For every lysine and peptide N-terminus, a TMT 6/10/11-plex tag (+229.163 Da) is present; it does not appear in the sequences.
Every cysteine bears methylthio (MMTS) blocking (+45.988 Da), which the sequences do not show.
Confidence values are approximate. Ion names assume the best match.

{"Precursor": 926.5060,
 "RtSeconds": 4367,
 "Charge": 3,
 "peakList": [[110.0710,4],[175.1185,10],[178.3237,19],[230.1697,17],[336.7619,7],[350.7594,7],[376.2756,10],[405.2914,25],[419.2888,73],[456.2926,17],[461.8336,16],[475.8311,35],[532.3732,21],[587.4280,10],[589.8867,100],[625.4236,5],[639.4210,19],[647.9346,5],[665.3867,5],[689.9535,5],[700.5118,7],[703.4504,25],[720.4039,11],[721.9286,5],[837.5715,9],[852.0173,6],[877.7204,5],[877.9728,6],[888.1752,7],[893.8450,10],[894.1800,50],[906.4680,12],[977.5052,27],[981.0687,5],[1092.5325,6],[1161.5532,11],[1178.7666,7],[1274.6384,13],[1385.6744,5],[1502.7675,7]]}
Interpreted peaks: 175.12 [y1 +R] | 587.43 [b1 +K] | 700.51 [b2 +L] | 350.76 [b2(2+)] | 837.57 [b3 +H] | 419.29 [b3(2+)] | 475.83 [b4(2+) +I] | 532.37 [b5(2+) +I] | 1178.77 [b6 +D] | 589.89 [b6(2+)] | 639.42 [b7(2+) +V] | 703.45 [b8(2+) +Q] | 852.02 [b11-18(2+)] | 110.07 [imm(H)] | 230.17 [tag ion]
Best match: KLHIIDVQLSDAGEYTCVLR
Posterior probability: 90%
Formula: C117[13C]8H207N29[15N]2O35S2; Explained intensity: 55%; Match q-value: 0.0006; Protein match: Titin (Ttn, A2ASS6); Protein positions: 12963-12982; Organism: Mus musculus; Precursor neutral mass: 2776.496 Da; Order not fixed by the main ion series: L9-L19

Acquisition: Sample origin: Mus musculus. The sample: strain: C57BL/6J; material: quadriceps muscle; extract: TiO2 phosphopeptide enrichment (acetyl-lysine flow-through); sex: male; mixed groups: young, aged, aged + Corylin, pooled reference. The digesting enzyme was trypsin. Acquisition instrument: Orbitrap Fusion Lumos.